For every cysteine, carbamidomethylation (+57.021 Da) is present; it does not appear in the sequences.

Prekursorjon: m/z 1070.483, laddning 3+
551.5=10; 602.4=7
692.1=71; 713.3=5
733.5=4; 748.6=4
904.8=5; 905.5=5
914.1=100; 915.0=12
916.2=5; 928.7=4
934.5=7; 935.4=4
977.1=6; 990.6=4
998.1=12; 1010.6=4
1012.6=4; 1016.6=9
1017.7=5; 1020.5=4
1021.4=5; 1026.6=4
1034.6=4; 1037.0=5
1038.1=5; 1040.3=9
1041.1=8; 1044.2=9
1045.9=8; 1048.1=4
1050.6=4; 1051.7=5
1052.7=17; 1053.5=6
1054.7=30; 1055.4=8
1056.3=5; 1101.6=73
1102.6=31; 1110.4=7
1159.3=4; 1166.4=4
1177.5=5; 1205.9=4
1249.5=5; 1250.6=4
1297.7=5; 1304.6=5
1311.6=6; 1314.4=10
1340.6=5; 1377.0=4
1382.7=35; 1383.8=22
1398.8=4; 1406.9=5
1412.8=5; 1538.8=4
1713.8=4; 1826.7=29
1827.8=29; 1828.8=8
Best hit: TGGSSNADDEDQYGDSNIPAIPAQDLTDTIK selected as M+1
Posterior probability: 0.55
Neutral mass: 3208.427 Da (M+1 peak)
Ion assignments: y10++ at 551.5 | y13++ at 692.1 | b18++ at 914.1 | b10 at 934.5 | b10 13C at 935.4 | b20++ at 998.1 | y19++ at 1016.6 | b21++ at 1054.7 | y10 at 1101.6 | y10 13C at 1102.6 | b12 at 1177.5 | b13 at 1340.6 | y13 at 1382.7 | y13 13C at 1383.8 | b17 at 1713.8 | b18 at 1826.7 | b18 13C at 1827.8

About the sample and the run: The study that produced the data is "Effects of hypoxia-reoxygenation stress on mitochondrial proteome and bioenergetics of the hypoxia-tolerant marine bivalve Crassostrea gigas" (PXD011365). Organism: Magallana gigas. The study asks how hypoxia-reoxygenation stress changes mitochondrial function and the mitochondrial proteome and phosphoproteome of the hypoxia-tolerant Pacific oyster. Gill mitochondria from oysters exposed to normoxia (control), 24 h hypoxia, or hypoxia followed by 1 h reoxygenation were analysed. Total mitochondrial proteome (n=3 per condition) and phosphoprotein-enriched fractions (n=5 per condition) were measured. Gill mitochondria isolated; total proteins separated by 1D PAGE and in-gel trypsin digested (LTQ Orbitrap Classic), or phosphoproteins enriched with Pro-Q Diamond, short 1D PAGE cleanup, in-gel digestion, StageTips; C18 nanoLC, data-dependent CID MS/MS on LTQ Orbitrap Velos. Sample conditions: material: gill mitochondria; extract: phosphoprotein-enriched mitochondrial proteins. The digesting enzyme was trypsin. Fragment tolerance: 0.5 m/z.